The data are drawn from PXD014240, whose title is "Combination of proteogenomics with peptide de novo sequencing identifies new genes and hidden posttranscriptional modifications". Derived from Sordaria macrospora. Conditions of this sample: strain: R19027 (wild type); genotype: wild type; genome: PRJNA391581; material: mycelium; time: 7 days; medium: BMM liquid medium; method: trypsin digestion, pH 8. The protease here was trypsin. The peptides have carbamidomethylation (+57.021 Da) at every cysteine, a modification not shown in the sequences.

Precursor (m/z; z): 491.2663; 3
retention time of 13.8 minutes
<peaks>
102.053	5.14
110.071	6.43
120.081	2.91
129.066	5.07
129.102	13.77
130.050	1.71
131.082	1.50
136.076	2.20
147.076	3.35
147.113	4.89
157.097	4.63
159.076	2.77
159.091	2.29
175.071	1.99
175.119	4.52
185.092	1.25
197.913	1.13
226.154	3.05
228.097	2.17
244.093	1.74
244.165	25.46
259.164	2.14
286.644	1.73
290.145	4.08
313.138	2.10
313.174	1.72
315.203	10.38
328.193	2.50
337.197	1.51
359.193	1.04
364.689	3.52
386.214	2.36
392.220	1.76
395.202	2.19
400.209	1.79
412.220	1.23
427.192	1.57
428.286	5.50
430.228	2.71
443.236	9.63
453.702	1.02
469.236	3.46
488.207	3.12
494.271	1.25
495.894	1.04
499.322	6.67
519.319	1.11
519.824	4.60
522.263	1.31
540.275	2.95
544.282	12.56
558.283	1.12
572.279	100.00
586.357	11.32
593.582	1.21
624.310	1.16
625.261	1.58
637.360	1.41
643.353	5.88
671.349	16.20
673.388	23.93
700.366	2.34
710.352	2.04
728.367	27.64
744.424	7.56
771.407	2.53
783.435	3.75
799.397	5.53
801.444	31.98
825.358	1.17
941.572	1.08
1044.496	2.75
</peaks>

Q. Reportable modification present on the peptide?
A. Nope.

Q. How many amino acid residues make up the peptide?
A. Residues: 16.

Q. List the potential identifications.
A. RATGGEVGASSALAPK (prob. 99%)

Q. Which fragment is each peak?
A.
| m/z | ion |
|---|---|
| 102.053 | imm. E |
| 129.066 | internal-GA |
| 129.102 | y1-H2O |
| 131.082 | internal-TG-CO |
| 147.076 | internal-SS-CO |
| 147.113 | y1 |
| 157.097 | internal-VG |
| 159.076 | internal-TG |
| 175.071 | internal-SS |
| 226.154 | y2-H2O |
| 244.093 | internal-GGE |
| 244.165 | y2 |
| 286.644 | b6(2+) |
| 315.203 | y3 |
| 328.193 | y7-H2O(2+) |
| 337.197 | y7(2+) |
| 359.193 | internal-SSAL |
| 364.689 | b8(2+) |
| 386.214 | b4 |
| 392.220 | y9-H2O(2+) |
| 400.209 | b9(2+) |
| 428.286 | y4 |
| 443.236 | b5 |
| 499.322 | y5 |
| 544.282 | a6 |
| 572.279 | b6 |
| 586.357 | y6 |
| 643.353 | a7 |
| 671.349 | b7 |
| 673.388 | y7 |
| 710.352 | b8-H2O |
| 728.367 | b8 |
| 744.424 | y8 |
| 771.407 | a9 |
| 783.435 | y9-H2O |
| 799.397 | b9 |
| 801.444 | y9 |
| 1044.496 | b12 |

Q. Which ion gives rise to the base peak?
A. Peak at m/z 572.279, assigned b6: the first 6 residues (RATGGE), charge 1+.

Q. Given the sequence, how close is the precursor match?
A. The calculated value is m/z 491.2670, and the resulting error is -1.3 ppm.